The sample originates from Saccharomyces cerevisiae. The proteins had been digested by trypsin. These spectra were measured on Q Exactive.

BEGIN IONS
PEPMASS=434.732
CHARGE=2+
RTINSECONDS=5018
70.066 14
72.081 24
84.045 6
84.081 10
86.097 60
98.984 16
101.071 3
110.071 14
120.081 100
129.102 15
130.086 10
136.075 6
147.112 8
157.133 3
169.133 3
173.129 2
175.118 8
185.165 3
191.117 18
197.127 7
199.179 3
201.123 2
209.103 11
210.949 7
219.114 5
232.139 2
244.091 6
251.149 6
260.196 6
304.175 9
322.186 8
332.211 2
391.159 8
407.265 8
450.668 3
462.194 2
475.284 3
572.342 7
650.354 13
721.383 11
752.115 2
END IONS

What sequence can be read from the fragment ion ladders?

With m/z 434.732 and charge 2+, the precursor has a neutral mass of 867.449 Da.

y ions, from the C-terminus, starting at water plus a proton (19.018):
y1 147.112: +128.094 = K
y2 260.196: +113.084 = L/I
y3 407.265: +147.069 = F
y5 650.354: +243.089 = perhaps D + Q, or E + N, or G + W (order unknown)
y6 721.383: +71.029 = A
From: last y ion; to: whole peptide (MH+); difference: 147.07 = F

b ladder, starting at 1.007 for a proton, read from the N-terminus:
b2 219.114: +218.107 = perhaps A + F (order unknown)
b4 462.194: +243.080 = perhaps D + Q, or E + N (order unknown)
Delta mass, final b ion to full peptide (MH+ minus water): 388.25 = residues not identified by this step

Partial sequence: FA[gap 243.080]FLK. Each L may be isoleucine.

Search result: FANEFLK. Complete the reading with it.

NE weighs 243.086, for the gap of 243.080.
The whole peptide comes to 867.449 Da, against 867.449 measured.

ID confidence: very strong, 99%
Fragment ions: 84.045 -> Imm-E-H2O; 84.081 -> Imm-K-NH3; 86.097 -> Imm-L/I; 120.081 -> Imm-F; 129.102 -> y1-H2O; 130.086 -> y1-NH3; 147.112 -> y1; 191.117 -> a2; 219.114 -> b2; 244.091 -> NE internal; 260.196 -> y2; 391.159 -> NEF internal; 407.265 -> y3; 462.194 -> b4; 650.354 -> y5; 721.383 -> y6